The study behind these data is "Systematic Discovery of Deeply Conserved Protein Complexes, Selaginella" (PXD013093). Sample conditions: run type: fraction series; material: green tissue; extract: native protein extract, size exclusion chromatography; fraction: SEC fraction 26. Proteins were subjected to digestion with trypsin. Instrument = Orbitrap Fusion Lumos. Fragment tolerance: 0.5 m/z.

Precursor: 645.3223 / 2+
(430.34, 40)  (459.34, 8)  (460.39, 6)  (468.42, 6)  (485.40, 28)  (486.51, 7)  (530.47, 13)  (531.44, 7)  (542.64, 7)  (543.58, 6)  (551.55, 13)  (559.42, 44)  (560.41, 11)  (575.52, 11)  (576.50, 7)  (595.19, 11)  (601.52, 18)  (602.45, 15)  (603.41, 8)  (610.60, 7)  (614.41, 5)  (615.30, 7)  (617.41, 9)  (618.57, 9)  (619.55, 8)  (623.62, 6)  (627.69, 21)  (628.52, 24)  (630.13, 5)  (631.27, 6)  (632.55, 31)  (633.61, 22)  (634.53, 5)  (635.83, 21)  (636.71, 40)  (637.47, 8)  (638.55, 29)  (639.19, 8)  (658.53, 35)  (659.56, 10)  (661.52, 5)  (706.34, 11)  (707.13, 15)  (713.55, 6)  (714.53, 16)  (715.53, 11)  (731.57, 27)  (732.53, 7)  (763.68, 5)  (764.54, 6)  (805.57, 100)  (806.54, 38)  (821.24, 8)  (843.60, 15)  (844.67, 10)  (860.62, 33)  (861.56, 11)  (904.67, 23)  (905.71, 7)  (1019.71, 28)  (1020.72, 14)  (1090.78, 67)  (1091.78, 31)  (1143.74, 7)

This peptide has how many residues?
The peptide is 12 residues long.

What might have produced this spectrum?
AQADVFVEPGEK
Posterior probability: 0.99

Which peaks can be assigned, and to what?
y4 at 430.34; y5 at 559.42; y6 at 658.53; y7 at 805.57; y8 at 904.67; y9 at 1019.71; y10 at 1090.78; b5 at 485.40; b6 at 632.55; b7 at 731.57; b8 at 860.62; b11 at 1143.74; b5-NH3 at 468.42; b6-H2O at 614.41; b7-H2O at 713.55; b7-NH3 at 714.53; b8-NH3 at 843.60; precursor-H2O^2+ at 636.71; b5 13C at 486.51; y5 13C at 560.41; y6 13C at 659.56; b7 13C at 732.53; y7 13C at 806.54; b8-NH3 13C at 844.67; b8 13C at 861.56; y8 13C at 905.71; y9 13C at 1020.72; y10 13C at 1091.78

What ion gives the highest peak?
Ion y7 is the peak at m/z 805.57: the last 7 residues (FVEPGEK), charge 1+.

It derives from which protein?
persulfide dioxygenase (SELMODRAFT_76878, D8QRE5), residues 99 to 110; number of other genes with the same peptide: 1.

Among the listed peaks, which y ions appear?
y4, y5, y6, y7, y8, y9 and y10.

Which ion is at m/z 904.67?
For m/z 904.67, the assignment is y8: the last 8 residues (VFVEPGEK), charge 1+.